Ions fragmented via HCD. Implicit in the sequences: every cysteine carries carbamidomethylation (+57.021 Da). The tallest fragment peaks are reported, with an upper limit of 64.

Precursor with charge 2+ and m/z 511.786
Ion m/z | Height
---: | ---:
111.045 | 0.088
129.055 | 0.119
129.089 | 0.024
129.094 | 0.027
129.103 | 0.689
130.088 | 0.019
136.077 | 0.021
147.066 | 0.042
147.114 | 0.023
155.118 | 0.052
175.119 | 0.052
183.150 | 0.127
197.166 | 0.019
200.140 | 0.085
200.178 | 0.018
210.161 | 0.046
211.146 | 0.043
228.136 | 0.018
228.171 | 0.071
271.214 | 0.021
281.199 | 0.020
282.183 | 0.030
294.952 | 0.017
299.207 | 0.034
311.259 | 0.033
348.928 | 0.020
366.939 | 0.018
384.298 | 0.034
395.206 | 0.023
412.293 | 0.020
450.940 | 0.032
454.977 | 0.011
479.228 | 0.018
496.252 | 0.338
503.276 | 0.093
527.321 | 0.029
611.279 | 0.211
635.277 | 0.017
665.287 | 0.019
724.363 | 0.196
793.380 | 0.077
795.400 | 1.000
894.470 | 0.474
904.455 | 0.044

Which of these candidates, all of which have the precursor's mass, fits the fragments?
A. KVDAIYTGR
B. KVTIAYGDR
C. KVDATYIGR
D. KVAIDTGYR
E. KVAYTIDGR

Choose D, KVAIDTGYR. b and y ions matched: 6 for A, 4 for B, 4 for C, 11 for D and 6 for E.

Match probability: 99%
What each peak is: 795.400 = y7, 894.470 = y8, 496.252 = y4, 611.279 = y5, 724.363 = y6, 503.276 = precursor-NH3++, 228.171 = b2, 175.119 = y1, 210.161 = b2-H2O, 211.146 = b2-NH3, 384.298 = a4, 299.207 = b3, 282.183 = b3-NH3, 527.321 = b5, 395.206 = y3, 136.077 = Y immonium, 271.214 = a3, 412.293 = b4, 281.199 = b3-H2O, 200.178 = a2, 479.228 = y4-NH3